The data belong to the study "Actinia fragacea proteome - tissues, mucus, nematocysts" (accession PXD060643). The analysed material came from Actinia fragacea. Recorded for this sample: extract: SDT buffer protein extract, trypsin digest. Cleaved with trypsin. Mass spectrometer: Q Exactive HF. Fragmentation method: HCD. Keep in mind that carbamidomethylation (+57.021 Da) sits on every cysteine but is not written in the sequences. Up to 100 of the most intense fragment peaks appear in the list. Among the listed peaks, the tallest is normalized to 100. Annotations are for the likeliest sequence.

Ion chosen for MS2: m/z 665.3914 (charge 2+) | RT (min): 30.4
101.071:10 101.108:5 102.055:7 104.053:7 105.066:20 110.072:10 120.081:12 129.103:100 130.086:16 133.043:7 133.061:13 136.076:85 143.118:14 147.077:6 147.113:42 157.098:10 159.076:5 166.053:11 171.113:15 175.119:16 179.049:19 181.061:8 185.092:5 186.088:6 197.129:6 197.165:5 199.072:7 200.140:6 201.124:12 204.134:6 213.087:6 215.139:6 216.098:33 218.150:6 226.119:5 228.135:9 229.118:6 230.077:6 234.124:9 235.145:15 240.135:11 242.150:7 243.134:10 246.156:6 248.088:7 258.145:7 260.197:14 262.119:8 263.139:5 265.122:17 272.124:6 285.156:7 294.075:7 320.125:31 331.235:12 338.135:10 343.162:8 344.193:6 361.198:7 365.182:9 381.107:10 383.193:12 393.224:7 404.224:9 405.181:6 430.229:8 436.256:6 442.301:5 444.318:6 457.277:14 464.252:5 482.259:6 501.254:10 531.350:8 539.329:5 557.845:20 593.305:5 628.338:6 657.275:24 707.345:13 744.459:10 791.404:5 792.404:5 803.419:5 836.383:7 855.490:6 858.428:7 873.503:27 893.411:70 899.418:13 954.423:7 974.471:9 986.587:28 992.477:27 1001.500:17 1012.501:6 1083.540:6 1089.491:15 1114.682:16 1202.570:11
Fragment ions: 147.113 is y1 | 260.197 is y2 | 331.235 is y3 | 444.318 is y4 | 531.350 is y5 | 744.459 is y7 | 873.503 is y8 | 986.587 is y9 | 1114.682 is y10 | 557.845 is y10^2 | 216.098 is b2 | 344.193 is b3 | 457.277 is b4 | 129.103 is y1-H2O | 130.086 is y1-NH3 | 855.490 is y8-H2O | 199.072 is b2-NH3 | 343.162 is ENV internal | 101.071 is Imm-Q | 101.108 is Imm-K | 102.055 is Imm-E
Suggested sequence: SQKIENVSIALK (0.99)
PTMs: none; Chemical formula: C58H104N16O19; Calculated monoisotopic mass: 1328.7664 Da; Bonds covered: 9 of 11; Protein match: Filamin-A-like (LOC116305872, A0A6P8IWE9); Location: 82-93; Stretches of unproven order: S1-Q2, N6-V7